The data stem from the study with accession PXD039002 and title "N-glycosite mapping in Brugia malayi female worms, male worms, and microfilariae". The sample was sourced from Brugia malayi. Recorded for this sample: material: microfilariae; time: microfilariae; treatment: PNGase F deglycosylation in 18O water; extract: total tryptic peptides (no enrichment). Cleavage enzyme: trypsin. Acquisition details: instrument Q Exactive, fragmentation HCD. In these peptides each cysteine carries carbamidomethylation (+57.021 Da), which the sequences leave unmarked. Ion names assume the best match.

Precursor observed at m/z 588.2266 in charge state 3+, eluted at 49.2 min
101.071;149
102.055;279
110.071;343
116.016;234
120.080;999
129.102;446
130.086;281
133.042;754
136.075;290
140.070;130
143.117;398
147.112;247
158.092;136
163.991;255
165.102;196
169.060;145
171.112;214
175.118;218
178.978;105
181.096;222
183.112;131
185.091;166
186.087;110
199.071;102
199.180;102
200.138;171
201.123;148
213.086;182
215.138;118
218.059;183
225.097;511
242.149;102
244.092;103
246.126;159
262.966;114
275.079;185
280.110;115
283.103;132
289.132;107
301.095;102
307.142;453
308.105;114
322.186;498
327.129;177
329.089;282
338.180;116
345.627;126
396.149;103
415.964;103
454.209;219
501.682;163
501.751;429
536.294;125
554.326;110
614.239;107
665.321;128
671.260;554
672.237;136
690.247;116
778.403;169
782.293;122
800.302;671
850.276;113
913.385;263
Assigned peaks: 102.055 (a1), 120.080 (immonium F), 129.102 (y1-H2O), 130.086 (y1-NH3), 133.042 (immonium C(cam)), 147.112 (y1), 213.086 (b2-H2O), 289.132 (y2-H2O), 307.142 (y2), 327.129 (b3-H2O), 454.209 (y3), 614.239 (y4), 671.260 (y5), 672.237 (b6-H2O), 690.247 (b6), 782.293 (y6-H2O), 800.302 (y6), 850.276 (b7), 913.385 (y7)
Putative IDs:
1) ETNCNACIEGCFCK | almost certain
PTMs: only the fixed ones
Elemental formula: C68H107N21O26S4
Share of listed intensity explained: 43%
Cleavages seen: 8 of 13
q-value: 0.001
Order taken from the database: E1-A6